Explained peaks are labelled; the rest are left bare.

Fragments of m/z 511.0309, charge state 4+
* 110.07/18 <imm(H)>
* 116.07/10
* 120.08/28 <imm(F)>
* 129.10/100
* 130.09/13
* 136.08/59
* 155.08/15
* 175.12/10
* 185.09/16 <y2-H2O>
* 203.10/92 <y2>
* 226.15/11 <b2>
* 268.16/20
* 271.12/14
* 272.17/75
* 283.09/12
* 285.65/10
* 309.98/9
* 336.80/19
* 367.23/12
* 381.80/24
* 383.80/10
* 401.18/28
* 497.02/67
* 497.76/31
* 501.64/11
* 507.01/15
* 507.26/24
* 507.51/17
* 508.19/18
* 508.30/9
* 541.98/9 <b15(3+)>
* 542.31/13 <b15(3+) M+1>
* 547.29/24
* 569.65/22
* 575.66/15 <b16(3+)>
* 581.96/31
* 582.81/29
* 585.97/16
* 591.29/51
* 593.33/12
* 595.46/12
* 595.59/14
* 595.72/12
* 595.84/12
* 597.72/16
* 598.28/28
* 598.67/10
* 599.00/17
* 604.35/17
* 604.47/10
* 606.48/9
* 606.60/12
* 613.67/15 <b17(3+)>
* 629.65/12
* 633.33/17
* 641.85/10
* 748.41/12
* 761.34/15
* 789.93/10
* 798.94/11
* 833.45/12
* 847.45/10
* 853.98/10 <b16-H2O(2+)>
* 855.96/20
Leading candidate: KPGIVFITKRGHSVCTNPS (confidence 60%)

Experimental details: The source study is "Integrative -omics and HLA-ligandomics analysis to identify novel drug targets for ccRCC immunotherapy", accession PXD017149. The sample was prepared from Homo sapiens. The spectra come from peptides that were not subjected to protease digestion. Note that the data were acquired on LTQ Orbitrap with HCD fragmentation.